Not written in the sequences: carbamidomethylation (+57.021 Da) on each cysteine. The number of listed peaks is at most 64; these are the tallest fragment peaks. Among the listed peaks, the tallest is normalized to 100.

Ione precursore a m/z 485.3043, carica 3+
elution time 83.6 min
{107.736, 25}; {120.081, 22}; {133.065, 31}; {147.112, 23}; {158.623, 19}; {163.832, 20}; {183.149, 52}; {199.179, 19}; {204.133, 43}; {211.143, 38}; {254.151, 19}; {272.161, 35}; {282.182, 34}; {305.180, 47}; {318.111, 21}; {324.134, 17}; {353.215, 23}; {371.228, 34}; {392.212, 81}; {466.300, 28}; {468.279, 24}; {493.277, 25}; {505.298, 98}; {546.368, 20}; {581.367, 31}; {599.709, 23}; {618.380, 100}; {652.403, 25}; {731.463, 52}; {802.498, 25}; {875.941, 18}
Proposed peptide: LSAVPLAAILLSTGK - 99%
Calculated monoisotopic mass: 1452.8916 Da; Backbone bonds with an ion: 12 of 14; From protein: Phosphotransferase (ASPBRDRAFT_129535, A0A1L9UE40); Position in protein: 407-421; Taxon: Aspergillus brasiliensis
Ions assigned:
147.112: y1
183.149: internal PL-CO
204.133: y2
211.143: internal PL
254.151: b3-H2O
272.161: b3
282.182: internal PLA
305.180: y3
353.215: b4-H2O
371.228: b4
392.212: y4
466.300: internal PLAAI
468.279: b5
505.298: y5
581.367: b6
618.380: y6
652.403: b7
731.463: y7
802.498: y8

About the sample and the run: The sample originates from Aspergillus brasiliensis CBS 101740. Conditions of this sample: strain: CBS 101740; material: conidia; treatment: pulsed light; dose: 1.24 J/cm2. Digestion protease: trypsin. Instrument for these spectra: Q Exactive HF.